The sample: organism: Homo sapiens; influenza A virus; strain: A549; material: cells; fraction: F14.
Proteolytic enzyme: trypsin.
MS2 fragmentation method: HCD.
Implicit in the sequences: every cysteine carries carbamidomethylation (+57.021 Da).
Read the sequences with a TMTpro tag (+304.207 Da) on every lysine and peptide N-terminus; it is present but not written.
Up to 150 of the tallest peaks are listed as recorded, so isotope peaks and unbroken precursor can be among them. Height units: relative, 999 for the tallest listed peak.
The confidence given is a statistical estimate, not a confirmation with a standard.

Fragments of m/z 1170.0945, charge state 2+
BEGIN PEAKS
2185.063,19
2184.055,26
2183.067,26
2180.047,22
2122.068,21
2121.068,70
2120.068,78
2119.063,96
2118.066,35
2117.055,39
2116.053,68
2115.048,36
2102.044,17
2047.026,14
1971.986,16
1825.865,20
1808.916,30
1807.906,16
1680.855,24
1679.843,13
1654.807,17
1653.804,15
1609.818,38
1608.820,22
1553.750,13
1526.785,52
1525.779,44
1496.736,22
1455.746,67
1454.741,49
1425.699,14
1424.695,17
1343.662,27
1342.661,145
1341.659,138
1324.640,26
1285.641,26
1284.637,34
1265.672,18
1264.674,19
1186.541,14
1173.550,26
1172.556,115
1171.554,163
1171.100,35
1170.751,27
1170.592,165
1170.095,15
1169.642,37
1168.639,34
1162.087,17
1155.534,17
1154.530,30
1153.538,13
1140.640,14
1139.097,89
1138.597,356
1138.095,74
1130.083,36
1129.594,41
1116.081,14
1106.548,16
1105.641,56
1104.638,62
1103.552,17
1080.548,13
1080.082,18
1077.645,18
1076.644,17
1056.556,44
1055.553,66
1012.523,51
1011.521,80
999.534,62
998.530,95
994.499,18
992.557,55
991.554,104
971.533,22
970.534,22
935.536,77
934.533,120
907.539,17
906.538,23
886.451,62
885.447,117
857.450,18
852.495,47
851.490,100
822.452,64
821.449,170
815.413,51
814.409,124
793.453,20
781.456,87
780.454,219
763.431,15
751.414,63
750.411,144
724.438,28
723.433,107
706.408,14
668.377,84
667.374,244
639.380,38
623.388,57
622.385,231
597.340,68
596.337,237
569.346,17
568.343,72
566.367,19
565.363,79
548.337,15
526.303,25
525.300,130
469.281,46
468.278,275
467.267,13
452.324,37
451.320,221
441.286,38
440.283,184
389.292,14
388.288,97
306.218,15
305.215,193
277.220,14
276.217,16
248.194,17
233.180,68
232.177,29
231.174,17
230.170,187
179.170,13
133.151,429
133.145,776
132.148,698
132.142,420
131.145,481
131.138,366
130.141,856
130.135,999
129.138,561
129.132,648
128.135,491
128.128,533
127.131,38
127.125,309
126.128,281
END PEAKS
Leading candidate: YGAAM[Oxidation]ALGICCAGTGNK (very strong, 99%)
Modified residues: oxidation on M5 | Precursor error: +0.7 ppm | Explained intensity: 85% | Measured neutral mass: 2338.174 Da
Peak labels:
mz,ion
126.128,reporter
127.125,reporter
127.131,reporter
128.128,reporter
128.135,reporter
129.132,reporter
129.138,reporter
130.135,reporter
130.141,reporter
131.138,reporter
131.145,reporter
132.142,reporter
132.148,reporter
133.145,reporter
133.151,reporter
305.215,intact tag
306.218,intact tag M+1
440.283,a1
441.286,a1 M+1
451.320,y1
452.324,y1 M+1
468.278,b1
469.281,b1 M+1
525.300,b2
526.303,b2 M+1
548.337,y2-NH3
565.363,y2
566.367,y2 M+1
568.343,a3
569.346,a3 M+1
596.337,b3
597.340,b3 M+1
622.385,y3
623.388,y3 M+1
639.380,a4
667.374,b4
668.377,b4 M+1
706.408,y4-NH3
723.433,y4
724.438,y4 M+1
750.411,b5-CH4SO
751.414,b5-CH4SO M+1
763.431,y5-NH3
780.454,y5
781.456,y5 M+1
814.409,b5
815.413,b5 M+1
821.449,b6-CH4SO
822.452,b6-CH4SO M+1
851.490,y6
852.495,y6 M+1
857.450,a6
885.447,b6
886.451,b6 M+1
934.533,b7-CH4SO
935.536,b7-CH4SO M+1
970.534,a7
971.533,a7 M+1
991.554,b8-CH4SO
992.557,b8-CH4SO M+1
994.499,y7-NH3
998.530,b7
999.534,b7 M+1
1011.521,y7
1012.523,y7 M+1
1055.553,b8
1056.556,b8 M+1
1104.638,b9-CH4SO
1105.641,b9-CH4SO M+1
1138.095,p-CH4SO++
1153.538,y8-H2O
1154.530,y8-NH3
1155.534,y8-NH3 M+1
1170.095,p++
1264.674,b10-CH4SO
1265.672,b10-CH4SO M+1
1284.637,y9
1285.641,y9 M+1
1324.640,y10-NH3
1341.659,y10
1342.661,y10 M+1
1343.662,y10 M+2
1424.695,b11-CH4SO
1425.699,b11-CH4SO M+1
1454.741,y11
1455.746,y11 M+1
1525.779,y12
1526.785,y12 M+1
1608.820,y13-CH4SO
1609.818,y13-CH4SO M+1
1653.804,b14-CH4SO
1654.807,y13-H2O
1679.843,y14-CH4SO
1680.855,y14-CH4SO M+1
1807.906,y16-CH4SO
1808.916,y16-CH4SO M+1